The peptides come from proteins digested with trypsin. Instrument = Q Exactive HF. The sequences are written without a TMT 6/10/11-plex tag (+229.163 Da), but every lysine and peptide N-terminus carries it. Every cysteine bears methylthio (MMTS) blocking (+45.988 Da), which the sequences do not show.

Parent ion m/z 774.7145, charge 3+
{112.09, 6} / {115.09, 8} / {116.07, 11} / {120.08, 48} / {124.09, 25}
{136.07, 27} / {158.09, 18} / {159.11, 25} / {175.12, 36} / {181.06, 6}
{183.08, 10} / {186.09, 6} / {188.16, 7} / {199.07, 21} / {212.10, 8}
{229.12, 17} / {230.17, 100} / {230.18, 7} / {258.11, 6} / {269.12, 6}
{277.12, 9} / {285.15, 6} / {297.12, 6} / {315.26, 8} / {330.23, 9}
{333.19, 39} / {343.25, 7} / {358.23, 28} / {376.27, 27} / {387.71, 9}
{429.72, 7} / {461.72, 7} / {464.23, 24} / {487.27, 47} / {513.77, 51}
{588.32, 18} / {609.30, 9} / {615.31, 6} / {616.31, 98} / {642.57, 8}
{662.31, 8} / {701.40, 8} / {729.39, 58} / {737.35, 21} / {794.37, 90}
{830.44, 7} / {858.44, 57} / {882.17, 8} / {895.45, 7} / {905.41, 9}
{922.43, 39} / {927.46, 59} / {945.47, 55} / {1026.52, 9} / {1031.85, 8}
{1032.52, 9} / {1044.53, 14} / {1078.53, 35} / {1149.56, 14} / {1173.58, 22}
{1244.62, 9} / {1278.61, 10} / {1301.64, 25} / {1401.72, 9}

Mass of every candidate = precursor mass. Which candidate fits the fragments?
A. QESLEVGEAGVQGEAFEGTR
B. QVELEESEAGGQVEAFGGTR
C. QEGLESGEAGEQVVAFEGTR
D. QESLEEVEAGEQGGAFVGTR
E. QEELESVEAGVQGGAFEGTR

Chosen: E (QEELESVEAGVQGGAFEGTR). Match counts for b and y ions: 5 for A, 11 for B, 5 for C, 12 for D and 20 for E.

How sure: 99%
Fragment ions: 112.09 immonium R-NH3; 120.08 immonium F; 158.09 y(1)-NH3; 175.12 y(1); 186.09 int. QG; 229.12 int. VE; 230.17 whole tag; 258.11 int. EAG; 277.12 int. FE; 285.15 int. GVQ; 330.23 a(1); 333.19 y(3); 358.23 b(1); 461.72 y(9) 2+; 487.27 b(2); 588.32 a(3); 609.30 y(5); 616.31 b(3); 701.40 a(4); 729.39 b(4); 737.35 y(7); 794.37 y(8); 830.44 a(5); 858.44 b(5); 905.41 y(9)-NH3; 922.43 y(9); 927.46 b(6)-H2O; 945.47 b(6); 1026.52 b(7)-H2O; 1044.53 b(7); 1078.53 y(11); 1149.56 y(12); 1173.58 b(8); 1244.62 b(9); 1278.61 y(13); 1301.64 b(10)